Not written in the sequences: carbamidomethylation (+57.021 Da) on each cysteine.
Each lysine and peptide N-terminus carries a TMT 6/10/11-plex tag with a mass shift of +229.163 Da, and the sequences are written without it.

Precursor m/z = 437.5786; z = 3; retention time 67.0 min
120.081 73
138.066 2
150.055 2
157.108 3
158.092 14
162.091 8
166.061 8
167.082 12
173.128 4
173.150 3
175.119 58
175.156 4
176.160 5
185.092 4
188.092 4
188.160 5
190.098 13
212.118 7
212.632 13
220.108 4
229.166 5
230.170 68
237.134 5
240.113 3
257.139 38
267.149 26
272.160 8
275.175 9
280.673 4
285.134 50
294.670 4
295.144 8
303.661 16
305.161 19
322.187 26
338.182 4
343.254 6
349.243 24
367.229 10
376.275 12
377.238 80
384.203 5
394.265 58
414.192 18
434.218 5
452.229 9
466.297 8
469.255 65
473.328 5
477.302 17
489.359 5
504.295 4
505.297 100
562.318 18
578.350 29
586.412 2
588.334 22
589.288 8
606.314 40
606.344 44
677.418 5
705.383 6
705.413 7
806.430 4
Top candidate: FQTVHFFR (confidence 0.99)
Mods: only the fixed ones; Chemical formula: C61[13C]4H92N15[15N]O13; Calculated monoisotopic mass: 1309.7134 Da; Explained intensity: 76%; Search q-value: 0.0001
Matched peaks: 120.081 [F immonium]; 157.108 [y1-H2O]; 158.092 [y1-NH3]; 175.119 [y1]; 230.170 [intact tag]; 237.134 [internal-VH]; 257.139 [internal-HF-CO]; 267.149 [internal-FF-CO]; 285.134 [internal-HF]; 295.144 [internal-FF]; 303.661 [y4 2+]; 305.161 [y2-NH3]; 322.187 [y2]; 338.182 [internal-TVH]; 349.243 [a1]; 377.238 [b1]; 384.203 [internal-VHF]; 452.229 [y3-NH3]; 469.255 [y3]; 477.302 [a2]; 505.297 [b2]; 578.350 [a3]; 588.334 [b3-H2O]; 589.288 [y4-NH3]; 606.314 [y4]; 606.344 [b3]; 677.418 [a4]; 705.383 [y5]; 705.413 [b4]; 806.430 [y6]

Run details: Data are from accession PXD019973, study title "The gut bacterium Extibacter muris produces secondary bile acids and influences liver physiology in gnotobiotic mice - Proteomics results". Sample origin: Mus musculus. Recorded for this sample: material: liver. For digestion, trypsin was used. Mass spectrometer used: Q Exactive HF.